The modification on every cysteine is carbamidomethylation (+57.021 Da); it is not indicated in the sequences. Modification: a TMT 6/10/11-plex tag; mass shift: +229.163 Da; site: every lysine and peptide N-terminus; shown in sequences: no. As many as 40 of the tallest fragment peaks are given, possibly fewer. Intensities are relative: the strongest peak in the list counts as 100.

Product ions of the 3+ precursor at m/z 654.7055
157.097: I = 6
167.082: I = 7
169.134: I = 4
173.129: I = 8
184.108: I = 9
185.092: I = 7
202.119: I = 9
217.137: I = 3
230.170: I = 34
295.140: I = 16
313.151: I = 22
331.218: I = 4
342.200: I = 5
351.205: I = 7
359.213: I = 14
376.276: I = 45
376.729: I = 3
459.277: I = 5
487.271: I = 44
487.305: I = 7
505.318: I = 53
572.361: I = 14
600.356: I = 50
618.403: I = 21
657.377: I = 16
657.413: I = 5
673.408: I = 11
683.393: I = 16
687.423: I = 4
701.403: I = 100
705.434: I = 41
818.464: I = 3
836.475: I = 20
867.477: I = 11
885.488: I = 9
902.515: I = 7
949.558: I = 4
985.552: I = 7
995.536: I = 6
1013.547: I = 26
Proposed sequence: EQLTPSQIMSLEK (0.99)
Modifications: only the fixed ones
Chemical formula: C80[13C]8H150N18[15N]2O27S
Precursor mass error: +1.9 ppm
From protein: Transcription factor A, mitochondrial (TFAM, Q00059)
Position in protein: 119-131
Annotation: int(PS-CO) at 157.10, int(PS-H2O) at 167.08, int(PS) at 185.09, cleaved tag at 230.17, int(PSQ-H2O) at 295.14, int(PSQ) at 313.15, a1 at 331.22, b1 at 359.21, y1 at 376.28, a2 at 459.28, b2 at 487.27, y2-H2O at 487.31, y2 at 505.32, a3 at 572.36, b3 at 600.36, y3 at 618.40, a4 at 673.41, b4-H2O at 683.39, y4-H2O at 687.42, b4 at 701.40, y4 at 705.43, y5-H2O at 818.46, y5 at 836.48, b6-H2O at 867.48, b6 at 885.49, y6 at 949.56, a7 at 985.55, b7-H2O at 995.54, b7 at 1013.55

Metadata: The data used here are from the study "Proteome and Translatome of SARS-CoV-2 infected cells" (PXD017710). The sample analysed here came from Homo sapiens. Human cells were infected with SARS-CoV-2 and their proteome and translatome were profiled at 2, 6, 10 and 24 hours after infection. Samples were multiplexed with TMT labelling, with a bridge channel of control sample, and the pooled multiplex was fractionated by high-pH reversed-phase chromatography. Conditions of this sample: run type: fraction series; material: cells; fraction: 5. The protease here was trypsin. These are HCD spectra acquired on Q Exactive HF.